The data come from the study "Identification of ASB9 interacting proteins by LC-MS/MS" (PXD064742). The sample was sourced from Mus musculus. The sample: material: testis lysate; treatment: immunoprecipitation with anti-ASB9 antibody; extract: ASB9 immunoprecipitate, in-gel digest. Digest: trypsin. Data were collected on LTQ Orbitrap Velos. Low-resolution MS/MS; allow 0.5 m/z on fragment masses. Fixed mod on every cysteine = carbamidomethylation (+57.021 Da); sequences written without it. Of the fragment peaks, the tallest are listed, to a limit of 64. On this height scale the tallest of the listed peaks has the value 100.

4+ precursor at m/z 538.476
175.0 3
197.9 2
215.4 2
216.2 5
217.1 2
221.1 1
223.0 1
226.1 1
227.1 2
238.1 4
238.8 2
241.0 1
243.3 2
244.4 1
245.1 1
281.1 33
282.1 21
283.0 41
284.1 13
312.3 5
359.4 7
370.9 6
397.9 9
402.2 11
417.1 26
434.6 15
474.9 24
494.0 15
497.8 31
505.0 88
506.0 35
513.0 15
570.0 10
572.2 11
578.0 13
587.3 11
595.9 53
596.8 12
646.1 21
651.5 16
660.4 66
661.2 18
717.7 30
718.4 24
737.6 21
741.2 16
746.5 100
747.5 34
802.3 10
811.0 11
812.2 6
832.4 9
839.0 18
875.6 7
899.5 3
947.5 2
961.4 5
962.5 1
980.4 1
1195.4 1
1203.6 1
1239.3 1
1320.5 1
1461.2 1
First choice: SKADEEGDENQDDKDYHR
P(correct): 99%
PTMs: none; Formula: C85H127N27O39; Calculated mass: 2149.8784 Da; Cleavages seen: 11 of 17; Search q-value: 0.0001; Species: Mus musculus; Precursor neutral mass: 2149.875 Da; Order not shown by the fragments: S1-K2, A3-D4, N10-Q11, D12-D15
Ions assigned:
175.0 y1+
312.3 y2+
238.1 y3++
474.9 y7++
595.9 y9++
397.9 y9+++
746.5 y12++
811.0 y13++
875.6 y14++
646.1 y16+++
216.2 b2+
402.2 b4+
359.4 b7++
832.4 b8+
961.4 b9+
839.0 b15++
737.6 y12-H2O++
417.1 b8++ or y6++
660.4 b6+ or y10++
717.7 b13++ or y11++
962.5 b9+ 13C